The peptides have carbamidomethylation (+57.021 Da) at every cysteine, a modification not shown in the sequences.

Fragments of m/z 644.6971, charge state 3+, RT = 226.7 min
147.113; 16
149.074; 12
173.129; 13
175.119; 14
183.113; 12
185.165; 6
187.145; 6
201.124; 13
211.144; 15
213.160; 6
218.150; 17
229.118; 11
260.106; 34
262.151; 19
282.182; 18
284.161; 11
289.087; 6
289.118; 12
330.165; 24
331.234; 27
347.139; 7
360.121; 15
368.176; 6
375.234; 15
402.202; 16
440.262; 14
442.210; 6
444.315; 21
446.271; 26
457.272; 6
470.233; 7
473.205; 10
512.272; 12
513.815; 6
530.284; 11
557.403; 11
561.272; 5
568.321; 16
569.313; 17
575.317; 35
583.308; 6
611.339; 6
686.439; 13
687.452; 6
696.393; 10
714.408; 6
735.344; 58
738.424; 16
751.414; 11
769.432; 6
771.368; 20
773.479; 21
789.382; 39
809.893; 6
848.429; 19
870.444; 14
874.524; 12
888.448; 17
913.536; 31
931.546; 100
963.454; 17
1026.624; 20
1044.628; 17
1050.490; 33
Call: MQSLTLDVLGTSELLLAK
Estimated probability: 99%
Molecular formula: C85H150N20O28S
Matched intensity: 49%
Residues whose order the peaks leave open: M1-Q2, L4-T5, L6-D7
Annotation:
  147.113 y1+
  185.165 VL-CO internal
  201.124 y2-NH3+
  213.160 VL internal
  218.150 y2+
  229.118 LD internal
  260.106 b2+
  330.165 TLD internal
  331.234 y3+
  347.139 b3+
  442.210 b4-H2O+
  444.315 y4+
  457.272 y9-H2O++
  513.815 y10-H2O++
  557.403 y5+
  561.272 b5+
  686.439 y6+
  771.368 b7-H2O+
  773.479 y7+
  789.382 b7+
  870.444 b8-H2O+
  874.524 y8+
  888.448 b8+
  913.536 y9-H2O+
  931.546 y9+
  1026.624 y10-H2O+
  1044.628 y10+

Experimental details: Sample organism: Homo sapiens. Conditions of this sample: material: peripheral blood mononuclear cell nuclear extract; treatment: none (nuclear proteome); extract: nuclear extract, FASP digest; method: label-free, SAX fractionation; fraction: SAX pH 3. Proteins were subjected to digestion with trypsin. Fragmentation was done with HCD.